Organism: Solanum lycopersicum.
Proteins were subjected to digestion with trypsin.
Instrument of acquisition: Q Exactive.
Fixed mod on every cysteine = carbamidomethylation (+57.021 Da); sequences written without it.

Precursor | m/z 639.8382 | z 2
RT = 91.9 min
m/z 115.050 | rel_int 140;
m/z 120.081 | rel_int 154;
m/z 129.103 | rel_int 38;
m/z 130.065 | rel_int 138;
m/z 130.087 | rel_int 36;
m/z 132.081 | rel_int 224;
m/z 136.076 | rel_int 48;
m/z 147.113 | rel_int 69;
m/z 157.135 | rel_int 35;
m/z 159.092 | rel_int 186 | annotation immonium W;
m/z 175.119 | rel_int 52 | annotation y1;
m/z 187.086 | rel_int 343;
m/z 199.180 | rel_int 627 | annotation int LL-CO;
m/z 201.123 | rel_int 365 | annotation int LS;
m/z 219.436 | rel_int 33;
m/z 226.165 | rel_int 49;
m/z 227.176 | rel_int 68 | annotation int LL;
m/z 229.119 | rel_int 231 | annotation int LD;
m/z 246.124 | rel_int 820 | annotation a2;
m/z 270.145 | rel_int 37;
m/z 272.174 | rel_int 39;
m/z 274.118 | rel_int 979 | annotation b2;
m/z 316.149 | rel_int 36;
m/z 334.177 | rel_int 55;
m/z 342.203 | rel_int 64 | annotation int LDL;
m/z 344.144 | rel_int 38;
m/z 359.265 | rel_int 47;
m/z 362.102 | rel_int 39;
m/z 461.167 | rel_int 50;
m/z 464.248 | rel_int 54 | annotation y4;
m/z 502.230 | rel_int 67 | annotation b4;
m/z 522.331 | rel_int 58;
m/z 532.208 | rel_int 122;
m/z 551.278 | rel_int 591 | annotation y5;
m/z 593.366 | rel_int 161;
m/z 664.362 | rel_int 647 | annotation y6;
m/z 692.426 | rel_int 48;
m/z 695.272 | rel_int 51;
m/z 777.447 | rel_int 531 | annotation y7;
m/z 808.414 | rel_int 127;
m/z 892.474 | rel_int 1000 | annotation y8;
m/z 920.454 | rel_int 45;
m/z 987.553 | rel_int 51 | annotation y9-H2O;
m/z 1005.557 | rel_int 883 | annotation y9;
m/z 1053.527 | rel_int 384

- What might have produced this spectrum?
  SWLDLLSTTSR
Assignment confidence: very strong, 99%

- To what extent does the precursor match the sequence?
  By calculation the m/z is 639.8381, which means an error of +0.2 ppm.

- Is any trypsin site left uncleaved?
  None were missed.